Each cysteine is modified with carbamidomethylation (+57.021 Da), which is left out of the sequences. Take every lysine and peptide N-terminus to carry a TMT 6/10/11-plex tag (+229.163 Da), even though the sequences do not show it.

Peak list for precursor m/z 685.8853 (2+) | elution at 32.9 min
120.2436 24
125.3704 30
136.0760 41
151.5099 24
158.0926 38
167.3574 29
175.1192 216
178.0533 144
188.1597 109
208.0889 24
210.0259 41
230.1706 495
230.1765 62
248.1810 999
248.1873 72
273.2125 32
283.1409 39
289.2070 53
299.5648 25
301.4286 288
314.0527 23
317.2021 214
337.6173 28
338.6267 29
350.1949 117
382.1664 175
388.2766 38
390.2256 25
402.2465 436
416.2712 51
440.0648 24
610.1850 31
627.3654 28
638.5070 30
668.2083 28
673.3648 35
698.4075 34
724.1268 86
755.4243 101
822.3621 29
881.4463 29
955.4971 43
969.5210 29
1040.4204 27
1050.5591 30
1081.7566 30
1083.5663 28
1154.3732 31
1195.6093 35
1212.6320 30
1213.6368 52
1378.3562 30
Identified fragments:
y1-NH3+	158.09
y1+	175.12
cleaved tag	230.17
GPGA internal	283.14
a1+	289.21
b1+	317.20
a2+	388.28
y4+	402.25
b2+	416.27
b5+	627.37
y7+	673.36
b6+	698.41
b7+	755.42
y10-NH3+	881.45
y11+	955.50
b9+	969.52
b11+	1083.57
Best candidate: SVGPGAGVDGGLR
Posterior probability: 99%
Mods: only the fixed ones; Formula: C55[13C]4H100N17[15N]O19; Monoisotopic mass: 1369.7517 Da; Mass error: +3.2 ppm; Share of listed intensity explained: 40%; Bonds covered: 8 of 12; Order not shown by the fragments: G3-G5, V8-D9

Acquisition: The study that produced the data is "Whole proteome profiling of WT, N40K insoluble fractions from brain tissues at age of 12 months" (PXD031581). Derived from Mus musculus. Sample details: run type: fraction series; material: hippocampus; time: 12 months of age; extract: RIPA-insoluble fraction (8 M urea, 2% SDS); tmt mix: wild type and N40K transgenic; fraction: 35. enzyme=trypsin. MS/MS on Q Exactive HF, fragmentation by HCD.